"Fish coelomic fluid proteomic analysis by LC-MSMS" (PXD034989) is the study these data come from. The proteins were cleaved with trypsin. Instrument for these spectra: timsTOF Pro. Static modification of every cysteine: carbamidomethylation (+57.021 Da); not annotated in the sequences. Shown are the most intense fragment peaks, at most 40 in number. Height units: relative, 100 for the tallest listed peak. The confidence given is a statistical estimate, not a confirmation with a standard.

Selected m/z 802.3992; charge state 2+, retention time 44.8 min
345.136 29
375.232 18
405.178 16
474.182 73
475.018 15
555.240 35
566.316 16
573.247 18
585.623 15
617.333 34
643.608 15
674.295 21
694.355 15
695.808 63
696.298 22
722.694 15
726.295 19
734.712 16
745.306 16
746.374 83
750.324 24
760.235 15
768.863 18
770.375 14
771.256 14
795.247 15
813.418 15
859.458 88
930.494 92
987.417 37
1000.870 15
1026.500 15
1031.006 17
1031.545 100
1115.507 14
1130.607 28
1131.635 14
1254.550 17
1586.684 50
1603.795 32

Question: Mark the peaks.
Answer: 375.23 (y3 +VTR) | 617.33 (y5 +QN) | 746.37 (y6 +E) | 859.46 (y7 +L) | 930.49 (y8 +A) | 1031.55 (y9 +T) | 1130.61 (y10 +V) | 694.36 (y12^2 +QE) | 345.14 (b3 +SEQ) | 474.18 (b4 +E) | 573.25 (b5 +V) | 674.30 (b6 +T) | 1115.51 (b10) | 555.24 (b5-H2O)

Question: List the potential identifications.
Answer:
#1 SEQEVTALEQNVTR, 99%

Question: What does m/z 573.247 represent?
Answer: m/z 573.247 is assigned as b5, that is, the first 5 residues (SEQEV), charge 1+.

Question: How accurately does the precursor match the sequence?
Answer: That is an error of -0.7 ppm, since the calculated m/z is 802.3997.

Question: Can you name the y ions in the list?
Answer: y3, y5, y6, y7, y8, y9, y10 and y12.